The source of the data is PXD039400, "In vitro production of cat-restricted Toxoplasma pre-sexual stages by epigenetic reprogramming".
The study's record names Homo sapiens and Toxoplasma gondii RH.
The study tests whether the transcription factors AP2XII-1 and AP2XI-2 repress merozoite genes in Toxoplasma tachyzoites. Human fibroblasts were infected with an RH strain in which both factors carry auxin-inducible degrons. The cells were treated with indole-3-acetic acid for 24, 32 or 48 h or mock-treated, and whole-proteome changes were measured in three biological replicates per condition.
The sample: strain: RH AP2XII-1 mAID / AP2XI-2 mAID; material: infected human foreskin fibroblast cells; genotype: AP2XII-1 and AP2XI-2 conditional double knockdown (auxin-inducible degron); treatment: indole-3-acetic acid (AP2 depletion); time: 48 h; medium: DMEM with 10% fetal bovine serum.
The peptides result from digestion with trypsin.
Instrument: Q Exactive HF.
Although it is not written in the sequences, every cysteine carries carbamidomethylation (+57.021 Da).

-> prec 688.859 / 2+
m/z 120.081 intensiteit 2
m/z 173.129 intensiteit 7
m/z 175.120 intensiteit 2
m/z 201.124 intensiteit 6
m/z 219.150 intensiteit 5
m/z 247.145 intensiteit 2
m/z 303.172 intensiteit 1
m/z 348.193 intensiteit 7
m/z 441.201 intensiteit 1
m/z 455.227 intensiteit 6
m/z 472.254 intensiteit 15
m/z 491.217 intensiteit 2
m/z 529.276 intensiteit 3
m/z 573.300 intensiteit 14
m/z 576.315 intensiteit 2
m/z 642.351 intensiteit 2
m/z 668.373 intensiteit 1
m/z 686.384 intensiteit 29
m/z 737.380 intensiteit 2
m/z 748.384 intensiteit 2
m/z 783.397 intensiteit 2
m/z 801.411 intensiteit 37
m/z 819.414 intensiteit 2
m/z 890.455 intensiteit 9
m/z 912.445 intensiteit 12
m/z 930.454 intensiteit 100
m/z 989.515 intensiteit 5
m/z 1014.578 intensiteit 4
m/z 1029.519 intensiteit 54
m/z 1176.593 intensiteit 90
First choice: TVFVEDLTPAER (99%)
Intensity explained: 92%
Bond coverage: 8 of 11
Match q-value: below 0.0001
Taxon: Toxoplasma gondii
Observed mass: 1375.703 Da
Order not fixed by the main ion series: T1-V2, P9-E11
Peaks accounted for:
930.45  y8
1176.59  y10
1029.52  y9
801.41  y7
686.38  y6
472.25  y4
573.30  y5
912.45  y8-H2O
173.13  a2
348.19  b3
201.12  b2
455.23  y4-NH3
219.15  internal-VF-CO
247.15  internal-VF
120.08  imm F
783.40  y7-H2O
175.12  y1
491.22  internal-FVED
668.37  y6-H2O